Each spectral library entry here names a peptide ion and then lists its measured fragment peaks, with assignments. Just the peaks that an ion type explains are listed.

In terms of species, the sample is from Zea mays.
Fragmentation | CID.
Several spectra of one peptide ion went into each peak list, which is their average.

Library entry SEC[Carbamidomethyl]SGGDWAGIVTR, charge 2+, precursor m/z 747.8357
1279.5811 ... 0.234 = y12 isotope
1278.5768 ... 0.213 = y12
1121.4313 ... 0.117 = b11 isotope
1120.4138 ... 0.140 = b11
1118.5421 ... 0.845 = y11
1031.5139 ... 1.000 = y10
1007.3337 ... 0.112 = b10
974.4887 ... 0.632 = y9
950.3141 ... 0.232 = b9
917.4713 ... 0.406 = y8
879.2902 ... 0.122 = b8
802.4500 ... 0.556 = y7
738.8173 ... 0.206 = precursor-H2O++
693.2069 ... 0.295 = b7
675.1910 ... 0.137 = b7-H2O
639.7902 ... 0.998 = y12++
631.2817 ... 0.129 = y12-NH3++
630.7890 ... 0.147 = y12-H2O++
616.3679 ... 0.941 = y6
578.1815 ... 0.122 = b6
545.3330 ... 0.880 = y5
521.1569 ... 0.114 = b5
488.3128 ... 0.134 = y4
377.1062 ... 0.333 = b3
375.2296 ... 0.550 = y3
349.1129 ... 0.170 = a3
217.0771 ... 0.146 = b2
Estimated confidence: firm

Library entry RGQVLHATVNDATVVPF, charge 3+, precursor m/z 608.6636
962.5454 ... 0.045 = b9
863.4719 ... 0.053 = b8
781.4157 ... 0.303 = b15++
762.4268 ... 0.072 = b7
731.8818 ... 0.487 = b14++
722.8761 ... 0.644 = b14-H2O++
691.3906 ... 0.077 = b6
682.3481 ... 0.852 = b13++
673.3432 ... 1.000 = b13-H2O++
631.8251 ... 0.358 = b12++
596.3063 ... 0.250 = b11++
554.3312 ... 0.060 = b5
538.7984 ... 0.073 = b10++
263.1347 ... 0.464 = y2
Estimated confidence: firm